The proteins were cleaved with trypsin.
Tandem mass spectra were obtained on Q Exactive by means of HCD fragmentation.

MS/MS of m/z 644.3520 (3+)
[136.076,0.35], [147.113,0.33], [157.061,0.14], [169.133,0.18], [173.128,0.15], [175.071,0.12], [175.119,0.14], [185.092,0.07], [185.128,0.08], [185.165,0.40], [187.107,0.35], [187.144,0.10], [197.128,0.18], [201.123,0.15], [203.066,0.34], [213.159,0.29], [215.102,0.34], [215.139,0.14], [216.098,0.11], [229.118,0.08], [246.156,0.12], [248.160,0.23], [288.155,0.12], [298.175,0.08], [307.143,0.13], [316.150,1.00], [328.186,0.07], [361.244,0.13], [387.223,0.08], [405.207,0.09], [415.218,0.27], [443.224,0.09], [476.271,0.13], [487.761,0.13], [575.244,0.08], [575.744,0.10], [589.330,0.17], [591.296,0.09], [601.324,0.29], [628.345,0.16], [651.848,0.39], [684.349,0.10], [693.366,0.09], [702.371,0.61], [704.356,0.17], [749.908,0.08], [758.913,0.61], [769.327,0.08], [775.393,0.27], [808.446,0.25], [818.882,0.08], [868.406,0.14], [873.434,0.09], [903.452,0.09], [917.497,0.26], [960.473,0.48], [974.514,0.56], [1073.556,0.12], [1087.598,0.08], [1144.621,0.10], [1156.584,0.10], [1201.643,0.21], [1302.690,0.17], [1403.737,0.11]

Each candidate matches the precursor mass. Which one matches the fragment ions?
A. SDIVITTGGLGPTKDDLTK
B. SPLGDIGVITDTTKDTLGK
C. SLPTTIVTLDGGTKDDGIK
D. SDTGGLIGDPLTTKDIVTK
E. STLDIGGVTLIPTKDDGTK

Option A: SDIVITTGGLGPTKDDLTK.

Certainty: 99%
Marked peaks: 147.11 (y1), 175.07 (a2), 185.17 (int. IV-CO), 187.14 (int. IT-CO), 197.13 (int. IT-H2O), 201.12 (int. DI-CO), 203.07 (b2), 213.16 (int. IV), 215.14 (int. IT), 216.10 (int. TGG), 229.12 (int. DI), 248.16 (y2), 288.16 (a3), 316.15 (b3), 328.19 (int. DIV), 361.24 (y3), 387.22 (a4), 415.22 (b4), 476.27 (y4), 487.76 (y9++), 591.30 (y5), 601.32 (y12++), 651.85 (y13++), 693.37 (y14-H2O++), 702.37 (y14++), 749.91 (y15-H2O++), 758.91 (y15++), 808.45 (y16++), 917.50 (y8), 974.51 (y9), 1087.60 (y10), 1144.62 (y11), 1201.64 (y12), 1302.69 (y13), 1403.74 (y14)